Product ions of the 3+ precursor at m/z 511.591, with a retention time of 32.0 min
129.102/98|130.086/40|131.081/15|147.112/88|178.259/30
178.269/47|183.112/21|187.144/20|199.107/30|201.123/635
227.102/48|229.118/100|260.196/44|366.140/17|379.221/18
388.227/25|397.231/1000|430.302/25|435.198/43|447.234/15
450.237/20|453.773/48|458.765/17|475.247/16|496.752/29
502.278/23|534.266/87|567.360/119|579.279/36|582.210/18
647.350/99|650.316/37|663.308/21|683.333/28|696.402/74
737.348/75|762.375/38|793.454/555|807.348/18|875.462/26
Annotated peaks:
147.112: y1
450.237: y4
579.279: y5
650.316: y6
737.348: y7
683.333: b6
129.102: y1-H2O
130.086: y1-NH3
201.123: y2-NH3
Candidate peptides: {"VKNPEDLSAETMAK": "probable"}
PTMs: none
Chemical formula: C64H109N17O24S
Explained intensity: 28%
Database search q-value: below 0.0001
From protein: Protein phosphatase methylesterase 1 (PPME1, A0A096MLR9)
Protein positions: 120-133
Neutral mass: 1531.751 Da
Further peaks fit a co-eluting peptide: DLPEHAVLK, 2+, precursor 511.29. Ions: b2 229.118, y2 260.196, y4 430.302, y5 567.360, b6 663.308, y6 696.402, b7 762.375, y7 793.454, b8 875.462

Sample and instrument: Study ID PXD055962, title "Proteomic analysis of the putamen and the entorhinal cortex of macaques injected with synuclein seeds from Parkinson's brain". Experimental condition: organism: Papio (baboon). Proteins were digested with trypsin. The fragmentation method was HCD, and the measurements were made on Orbitrap Fusion Lumos.